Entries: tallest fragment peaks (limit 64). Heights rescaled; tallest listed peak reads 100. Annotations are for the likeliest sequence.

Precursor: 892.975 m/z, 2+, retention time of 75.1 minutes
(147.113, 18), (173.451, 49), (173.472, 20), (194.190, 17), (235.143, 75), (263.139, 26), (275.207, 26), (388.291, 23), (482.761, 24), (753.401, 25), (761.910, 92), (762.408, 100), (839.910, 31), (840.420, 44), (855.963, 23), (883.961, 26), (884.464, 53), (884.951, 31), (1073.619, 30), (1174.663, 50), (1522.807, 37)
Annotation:
762.408,y13++ M+1
761.910,y13++
235.143,a2
884.464,precursor-NH3++
1174.663,y10
1522.807,y13
1073.619,y9
275.207,y2
883.961,precursor-H2O++
263.139,b2
753.401,y13-NH3++
388.291,y3
147.113,y1
Sequence: YVSNFTDVDDKIIKK [0.90]
PTMs: none
Molecular formula: C81H129N19O26
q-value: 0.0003
Residues whose order the peaks leave open: Y1-V2, S3-F5, D7-I12

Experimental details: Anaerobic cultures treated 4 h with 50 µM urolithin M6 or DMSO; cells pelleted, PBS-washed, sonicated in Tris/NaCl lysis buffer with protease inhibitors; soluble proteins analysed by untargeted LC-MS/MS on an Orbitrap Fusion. Experimental condition: material: cell lysate; treatment: vehicle (DMSO); time: 4 h. Enzymatic digestion was performed using trypsin. The spectra were recorded on Orbitrap Fusion.